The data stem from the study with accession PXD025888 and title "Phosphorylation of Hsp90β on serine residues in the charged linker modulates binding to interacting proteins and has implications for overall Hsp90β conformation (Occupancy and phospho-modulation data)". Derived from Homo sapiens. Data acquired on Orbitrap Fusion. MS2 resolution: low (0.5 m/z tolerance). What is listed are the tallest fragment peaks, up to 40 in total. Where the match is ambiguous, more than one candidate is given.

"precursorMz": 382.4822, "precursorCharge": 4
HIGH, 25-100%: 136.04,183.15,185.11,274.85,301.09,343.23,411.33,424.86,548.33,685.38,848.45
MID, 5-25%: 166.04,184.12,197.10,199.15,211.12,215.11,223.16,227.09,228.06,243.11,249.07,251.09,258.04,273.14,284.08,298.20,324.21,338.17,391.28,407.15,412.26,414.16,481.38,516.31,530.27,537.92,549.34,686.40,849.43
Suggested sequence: ELLPLIYHHLLR[Label:13C(6)15N(4)] (0.99)
Formula: C67[13C]6H117N15[15N]4O16; Calculated mass: 1525.9008 Da; Error: -0.7 ppm; Bonds covered: 9 of 11; Neutral mass: 1525.900 Da; Residues whose order the peaks leave open: E1-L2
Peak identities:
Imm-Y 136.04
y(1) 185.11
a(2) 215.11
b(2) 243.11
y(4)++ 274.85
y(2) 298.20
b(3)-H2O 338.17
y(5)++ 343.23
y(9)+++ 391.28
y(3) 411.33
y(3) M+1 412.26
y(6)++ 424.86
y(7)++ or b(8)-H2O++ 481.38
y(4)-H2O 530.27
y(8)++ 537.92
y(4) 548.33
y(4) M+1 549.34
y(5) 685.38
y(5) M+1 686.40
y(6) 848.45
y(6) M+1 849.43